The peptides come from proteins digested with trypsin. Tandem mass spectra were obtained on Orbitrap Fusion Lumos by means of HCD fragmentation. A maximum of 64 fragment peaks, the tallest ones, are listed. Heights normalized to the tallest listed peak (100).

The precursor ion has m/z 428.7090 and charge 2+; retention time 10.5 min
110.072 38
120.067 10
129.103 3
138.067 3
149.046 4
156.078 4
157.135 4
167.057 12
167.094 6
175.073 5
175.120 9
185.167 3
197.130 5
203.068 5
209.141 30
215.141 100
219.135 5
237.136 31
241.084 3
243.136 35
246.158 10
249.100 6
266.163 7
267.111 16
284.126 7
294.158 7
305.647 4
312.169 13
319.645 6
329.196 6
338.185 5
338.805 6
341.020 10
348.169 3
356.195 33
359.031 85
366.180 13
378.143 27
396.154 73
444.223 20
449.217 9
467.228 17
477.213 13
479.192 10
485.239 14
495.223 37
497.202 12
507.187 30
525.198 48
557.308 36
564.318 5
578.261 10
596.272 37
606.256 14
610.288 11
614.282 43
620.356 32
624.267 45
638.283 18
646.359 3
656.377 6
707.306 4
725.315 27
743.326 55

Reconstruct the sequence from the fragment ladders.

The precursor ion at m/z 428.7090 carries charge 2+, so its neutral mass is 855.403 Da.

The y ladder begins at 19.018 (water plus a proton) and is read from the C-terminus:
y1 120.067: +101.049 = T
y2 219.135: +99.068 = V
y3 356.195: +137.060 = H
y4 485.239: +129.044 = E
y5 614.282: +129.043 = E
y6 743.326: +129.044 = E
Spacing between the final y ion and MH+: 113.08 = L/I

b ions in order from the N-terminus, measured from a proton (1.007):
b2 243.136: +242.129 = a gap (could be E + L/I, or K + N, in either order)
b? 638.283: +395.147 = a gap, not read here
Remainder from the last b ion to MH+ minus water: 200.12 = a gap (could be L/I + S, or T + V, in either order)

Record: peptide LEEEHVT, matched; mass 855.397 Da, calculated. Note that the steps do not separate L from I.

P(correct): 99%
Ion assignments: 110.07 [imm. H], 120.07 [y1], 215.14 [a2], 219.14 [y2], 243.14 [b2], 319.65 [b5(2+)], 338.19 [y3-H2O], 348.17 [int(EHV-H2O)], 356.20 [y3], 366.18 [int(EHV)], 378.14 [int(EEH-H2O)], 396.15 [int(EEH)], 467.23 [y4-H2O], 485.24 [y4], 495.22 [int(EEHV)], 525.20 [int(EEEH)], 596.27 [y5-H2O], 610.29 [a5], 614.28 [y5], 638.28 [b5], 725.32 [y6-H2O], 743.33 [y6]